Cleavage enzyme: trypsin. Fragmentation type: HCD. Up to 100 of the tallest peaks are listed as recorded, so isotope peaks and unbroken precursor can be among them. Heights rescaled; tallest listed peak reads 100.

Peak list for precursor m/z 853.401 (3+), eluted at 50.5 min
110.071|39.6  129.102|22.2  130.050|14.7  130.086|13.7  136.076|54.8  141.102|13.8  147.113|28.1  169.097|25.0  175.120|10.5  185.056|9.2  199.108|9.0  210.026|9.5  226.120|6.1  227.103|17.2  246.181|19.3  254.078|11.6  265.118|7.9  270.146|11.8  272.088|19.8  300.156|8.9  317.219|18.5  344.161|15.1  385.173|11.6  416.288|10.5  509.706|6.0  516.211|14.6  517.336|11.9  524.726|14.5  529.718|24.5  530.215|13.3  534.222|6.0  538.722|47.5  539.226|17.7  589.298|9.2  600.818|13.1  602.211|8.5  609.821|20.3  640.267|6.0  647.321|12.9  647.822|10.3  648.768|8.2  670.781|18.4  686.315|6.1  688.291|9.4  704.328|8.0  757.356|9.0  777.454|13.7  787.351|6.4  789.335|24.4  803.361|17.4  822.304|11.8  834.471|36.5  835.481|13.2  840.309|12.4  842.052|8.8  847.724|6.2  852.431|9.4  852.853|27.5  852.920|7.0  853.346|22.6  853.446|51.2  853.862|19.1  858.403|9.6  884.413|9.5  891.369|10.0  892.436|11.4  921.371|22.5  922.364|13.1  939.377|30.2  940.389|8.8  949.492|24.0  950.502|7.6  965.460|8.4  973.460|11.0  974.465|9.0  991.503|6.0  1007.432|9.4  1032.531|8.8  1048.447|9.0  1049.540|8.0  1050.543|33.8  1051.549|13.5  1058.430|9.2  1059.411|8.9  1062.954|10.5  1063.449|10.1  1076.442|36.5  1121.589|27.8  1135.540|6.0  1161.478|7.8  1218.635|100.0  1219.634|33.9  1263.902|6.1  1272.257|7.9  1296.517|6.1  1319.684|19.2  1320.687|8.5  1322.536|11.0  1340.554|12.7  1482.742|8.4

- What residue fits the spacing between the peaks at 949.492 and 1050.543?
  Between the peaks lies a gap of 101.051, matching threonine (T), for which the residue mass is 101.048.

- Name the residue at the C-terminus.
  Lysine, K.

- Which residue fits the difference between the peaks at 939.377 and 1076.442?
  The spacing comes out at 137.065. That corresponds to histidine (H), residue mass 137.059.

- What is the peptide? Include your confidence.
  (ac)-DNGDGTHTVHYTPATDGPYTVAVK - very high, 99%

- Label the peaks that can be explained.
  147.113 (y1); 246.181 (y2); 317.219 (y3); 416.288 (y4); 517.336 (y5); 777.454 (y7); 834.471 (y8); 949.492 (y9); 1050.543 (y10); 1121.589 (y11); 1218.635 (y12); 609.821 (y12^2); 1319.684 (y13); 1482.742 (y14); 272.088 (b2); 602.211 (b6); 840.309 (b8); 939.377 (b9); 1076.442 (b10); 538.722 (b10^2); 1340.554 (b12); 670.781 (b12^2); 891.369 (b17^2); 129.102 (y1-H2O); 130.086 (y1-NH3); 1032.531 (y10-H2O); 600.818 (y12-H2O^2); 1135.540 (y22-NH3^2); 254.078 (b2-H2O); 822.304 (b8-H2O); 921.371 (b9-H2O); 1058.430 (b10-H2O); 1059.411 (b10-NH3); 529.718 (b10-H2O^2); 1322.536 (b12-H2O); 1062.954 (b20-H2O^2); 130.050 (a1); 1048.447 (a10); 847.724 (precursor-NH3^3); 141.102 (int PA-CO); 169.097 (int PA); 199.108 (int TP); 265.118 (int YT); 270.146 (int TPA); 385.173 (int PATD); 110.071 (H immonium); 136.076 (Y immonium); 530.215 (b10-H2O^2 isotope); 539.226 (b10^2 isotope); 835.481 (y8 isotope); 940.389 (b9 isotope); 950.502 (y9 isotope); 1051.549 (y10 isotope); 1063.449 (b20-H2O^2 isotope); 1219.634 (y12 isotope); 1320.687 (y13 isotope)

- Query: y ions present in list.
  y1, y2, y3, y4, y5, y7, y8, y9, y10, y11, y12, y13 and y14.